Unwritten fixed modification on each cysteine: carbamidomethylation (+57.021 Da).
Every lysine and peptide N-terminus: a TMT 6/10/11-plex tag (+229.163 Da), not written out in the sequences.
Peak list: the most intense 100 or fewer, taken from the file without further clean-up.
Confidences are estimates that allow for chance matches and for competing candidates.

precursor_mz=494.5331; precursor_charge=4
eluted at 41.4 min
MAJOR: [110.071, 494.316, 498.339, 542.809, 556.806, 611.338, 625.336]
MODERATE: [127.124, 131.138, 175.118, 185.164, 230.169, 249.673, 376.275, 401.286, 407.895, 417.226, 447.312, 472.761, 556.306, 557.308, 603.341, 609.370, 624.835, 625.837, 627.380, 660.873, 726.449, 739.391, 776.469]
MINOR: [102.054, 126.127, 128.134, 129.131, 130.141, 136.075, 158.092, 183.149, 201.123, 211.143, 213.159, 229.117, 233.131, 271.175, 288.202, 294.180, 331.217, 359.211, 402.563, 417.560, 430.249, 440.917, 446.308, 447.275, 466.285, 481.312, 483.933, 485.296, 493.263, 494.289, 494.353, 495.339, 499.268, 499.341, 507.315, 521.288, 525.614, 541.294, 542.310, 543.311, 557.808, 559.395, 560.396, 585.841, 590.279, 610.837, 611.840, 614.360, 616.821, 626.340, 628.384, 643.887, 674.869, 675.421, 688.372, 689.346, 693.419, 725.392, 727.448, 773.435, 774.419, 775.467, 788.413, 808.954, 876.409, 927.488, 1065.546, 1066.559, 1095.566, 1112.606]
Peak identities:
m/z 175.118: y1+
m/z 288.202: y2+
m/z 401.286: y3+
m/z 498.339: y4+
m/z 249.673: y4++
m/z 627.380: y5+
m/z 726.449: y6+
m/z 643.887: y11++
m/z 693.419: y12++
m/z 773.435: y13++
m/z 808.954: y14++
m/z 359.211: b1+
m/z 430.249: b2+
m/z 590.279: b3+
m/z 689.346: b4+
m/z 788.413: b5+
m/z 472.761: b6++
m/z 521.288: b7++
m/z 1112.606: b8+
m/z 556.806: b8++
m/z 625.336: b9++
m/z 417.226: b9+++
m/z 674.869: b10++
m/z 739.391: b11++
m/z 525.614: b12+++
m/z 158.092: y1-NH3+
m/z 271.175: y2-NH3+
m/z 481.312: y4-NH3+
m/z 609.370: y5-H2O+
m/z 585.841: y10-NH3++
m/z 927.488: b6-NH3+
m/z 616.821: b9-NH3++
m/z 331.217: a1+
m/z 183.149: int PL-CO
m/z 201.123: int VE-CO
m/z 211.143: int PL
m/z 229.117: int VE
m/z 102.054: immonium E
m/z 110.071: immonium H
m/z 230.169: tag ion
m/z 126.127: reporter ion
m/z 127.124: reporter ion
m/z 128.134: reporter ion
m/z 129.131: reporter ion
m/z 130.141: reporter ion
m/z 131.138: reporter ion
m/z 417.560: b9+++ isotope
m/z 499.341: y4+ isotope
m/z 557.308: b8++ isotope
m/z 557.808: b8++ 2nd isotope
m/z 625.837: b9++ isotope
m/z 626.340: b9++ 2nd isotope
m/z 628.384: y5+ isotope
m/z 727.448: y6+ isotope
First choice: EACVVRPAHVEPLLR (very strong)
Molecular formula: C84[13C]4H148N25[15N]O23S
Theoretical neutral mass: 1974.1036 Da
Mass error: -0.1 ppm
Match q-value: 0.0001
Protein: Nicotinate phosphoribosyltransferase (NAPRT, A0ABI7VUL0)

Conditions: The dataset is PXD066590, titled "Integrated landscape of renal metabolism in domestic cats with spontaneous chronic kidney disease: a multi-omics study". The biological material was derived from Felis catus. Sample details: material: kidney cortex. Digestion was done with trypsin. Mass spectrometer used: Orbitrap Fusion Lumos.